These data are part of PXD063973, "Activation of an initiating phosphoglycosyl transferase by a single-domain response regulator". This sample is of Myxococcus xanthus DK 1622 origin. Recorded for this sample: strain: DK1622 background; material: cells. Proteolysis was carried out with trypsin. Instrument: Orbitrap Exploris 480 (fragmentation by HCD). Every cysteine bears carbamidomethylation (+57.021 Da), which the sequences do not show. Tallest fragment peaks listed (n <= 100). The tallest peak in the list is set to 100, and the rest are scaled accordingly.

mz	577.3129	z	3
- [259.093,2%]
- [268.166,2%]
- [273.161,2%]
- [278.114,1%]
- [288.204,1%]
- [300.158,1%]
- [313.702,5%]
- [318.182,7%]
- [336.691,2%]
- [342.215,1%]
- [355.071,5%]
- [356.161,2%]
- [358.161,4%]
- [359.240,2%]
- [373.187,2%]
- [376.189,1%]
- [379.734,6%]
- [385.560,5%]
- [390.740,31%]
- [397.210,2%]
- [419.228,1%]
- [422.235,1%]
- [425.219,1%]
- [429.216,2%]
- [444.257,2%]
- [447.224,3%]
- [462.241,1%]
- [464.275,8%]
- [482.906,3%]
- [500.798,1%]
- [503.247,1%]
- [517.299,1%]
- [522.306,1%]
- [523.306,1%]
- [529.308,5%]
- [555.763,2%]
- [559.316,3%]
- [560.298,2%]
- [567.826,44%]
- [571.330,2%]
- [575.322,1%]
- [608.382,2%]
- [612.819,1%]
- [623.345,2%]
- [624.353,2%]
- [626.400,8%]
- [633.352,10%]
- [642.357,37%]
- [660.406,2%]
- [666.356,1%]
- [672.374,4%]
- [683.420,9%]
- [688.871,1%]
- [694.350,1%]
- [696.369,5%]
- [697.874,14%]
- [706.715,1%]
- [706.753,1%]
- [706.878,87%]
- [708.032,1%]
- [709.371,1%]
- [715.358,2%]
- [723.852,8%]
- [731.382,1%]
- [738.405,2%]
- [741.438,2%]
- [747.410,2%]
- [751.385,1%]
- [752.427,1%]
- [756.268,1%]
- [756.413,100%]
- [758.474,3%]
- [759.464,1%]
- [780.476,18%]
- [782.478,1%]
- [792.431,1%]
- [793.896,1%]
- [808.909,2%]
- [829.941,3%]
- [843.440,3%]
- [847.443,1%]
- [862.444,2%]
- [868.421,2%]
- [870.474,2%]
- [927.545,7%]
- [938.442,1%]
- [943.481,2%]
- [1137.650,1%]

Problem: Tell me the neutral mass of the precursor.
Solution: The m/z less the proton mass (1.00728), all multiplied by 3, is 1728.917 Da.

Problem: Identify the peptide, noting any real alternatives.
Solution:
  AFVEEPGLEGLGSLRR	99%

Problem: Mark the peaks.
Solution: internal EE 259.093, internal PGL 268.166, internal GLE 300.158, b3 318.182, y6-18^2 342.215, internal VEE 358.161, internal FVE 376.189, y7^2 379.734, internal EPGL 397.210, a4 419.228, b4-18 429.216, y8^2 444.257, b4 447.224, y9^2 500.798, y10^2 529.308, y5-17 571.330, y12-18^2 633.352, y12^2 642.357, y13-18^2 697.874, y13^2 706.878, y7-17 741.438, y14-18^2 747.410, y14^2 756.413, y15^2 829.941, y8-17 870.474
Apparently also in the isolation window: QPFPGPGLAIR [z=2] - y2 288.204, y3 359.240, b3 373.187, y6 626.400, y7 683.420, y8 780.476, y9 927.545